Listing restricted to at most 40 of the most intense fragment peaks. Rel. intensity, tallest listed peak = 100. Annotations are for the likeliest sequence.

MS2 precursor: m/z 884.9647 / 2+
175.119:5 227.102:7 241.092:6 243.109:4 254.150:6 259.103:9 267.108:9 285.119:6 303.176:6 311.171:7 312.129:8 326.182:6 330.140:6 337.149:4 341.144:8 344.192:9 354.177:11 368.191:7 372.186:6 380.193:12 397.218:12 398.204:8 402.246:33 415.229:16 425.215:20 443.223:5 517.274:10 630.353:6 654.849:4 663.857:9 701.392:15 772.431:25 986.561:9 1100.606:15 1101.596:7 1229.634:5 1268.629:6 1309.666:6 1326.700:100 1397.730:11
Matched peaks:
| m/z | ion |
|---|---|
| 175.119 | y1 |
| 303.176 | y3 |
| 402.246 | y4 |
| 517.274 | y5 |
| 630.353 | y6 |
| 701.392 | y7 |
| 772.431 | y8 |
| 986.561 | y10 |
| 1100.606 | y11 |
| 1229.634 | y12 |
| 1326.700 | y13 |
| 663.857 | y13^2 |
| 1397.730 | y14 |
| 259.103 | b4 |
| 372.186 | b5 |
| 443.223 | b6 |
| 1309.666 | y13-NH3 |
| 654.849 | y13-H2O^2 |
| 241.092 | b4-H2O |
| 354.177 | b5-H2O |
| 425.215 | b6-H2O |
| 344.192 | a5 |
| 415.229 | a6 |
| 227.102 | internal PE |
| 341.144 | internal PEN |
Ranked matches:
1) GGGSLAPENTLAAIDVGAR (99%)
Share of listed intensity explained: 77%
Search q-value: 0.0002

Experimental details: Digestion was done with trypsin. Acquired on Q Exactive with HCD.